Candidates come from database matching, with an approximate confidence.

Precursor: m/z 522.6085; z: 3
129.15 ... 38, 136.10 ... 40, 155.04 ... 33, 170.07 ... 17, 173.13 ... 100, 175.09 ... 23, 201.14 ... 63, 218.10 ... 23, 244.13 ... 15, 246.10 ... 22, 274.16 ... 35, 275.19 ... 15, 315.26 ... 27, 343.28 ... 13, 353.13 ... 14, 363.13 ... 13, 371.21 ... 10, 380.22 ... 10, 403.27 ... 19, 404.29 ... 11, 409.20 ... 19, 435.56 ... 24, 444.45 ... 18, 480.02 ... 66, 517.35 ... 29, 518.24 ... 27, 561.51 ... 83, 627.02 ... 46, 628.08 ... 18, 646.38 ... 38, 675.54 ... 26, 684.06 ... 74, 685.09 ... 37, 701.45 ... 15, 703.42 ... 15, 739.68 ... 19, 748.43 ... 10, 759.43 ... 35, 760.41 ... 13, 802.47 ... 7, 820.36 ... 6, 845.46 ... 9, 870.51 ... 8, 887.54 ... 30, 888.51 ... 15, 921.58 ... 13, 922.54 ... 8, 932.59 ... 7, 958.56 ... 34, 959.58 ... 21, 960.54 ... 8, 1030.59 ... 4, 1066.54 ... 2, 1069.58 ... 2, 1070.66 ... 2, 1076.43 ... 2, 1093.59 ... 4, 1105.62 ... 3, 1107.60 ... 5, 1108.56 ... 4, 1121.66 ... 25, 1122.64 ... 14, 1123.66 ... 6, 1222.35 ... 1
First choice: (ac)-HYTEWKFSGLKK [probable, 85%]
PTMs: acetylation on the N-terminus
Precursor mass error: -0.1 ppm
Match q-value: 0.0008
Protein: X-linked retinitis pigmentosa GTPase regulator-interacting protein 1 (Rpgrip1, Q9EPQ2)
Species: Mus musculus
Precursor neutral mass: 1564.804 Da
Order taken from the database: H1-Y2, T3-W5, F7-S8, G9-L10
Peak assignments: y1-18 at 129.15, immonium Y at 136.10, a2 at 315.26, b2 at 343.28, b5^2 at 380.22, b6-18^2 at 435.56, b6^2 or b3 at 444.45, b8^2 at 561.51, b10^2 at 646.38, b11-18^2 at 701.45, b5 at 759.43, b5 M+1 at 760.41, b6 at 887.54, b6 M+1 at 888.51, y9-17 at 1105.62, b8 at 1121.66

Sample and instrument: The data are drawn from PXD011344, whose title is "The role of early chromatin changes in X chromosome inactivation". The sample derives from Mus musculus. Recorded for this sample: strain: TX1072 female embryonic stem cell line or derived clone; material: embryonic stem cell nuclear extract; extract: anti-FLAG immunoprecipitation, on-bead digest. Protease: trypsin. Fragmentation by HCD; spectra measured on Orbitrap Fusion. Fragment m/z values are accurate only to about 0.5.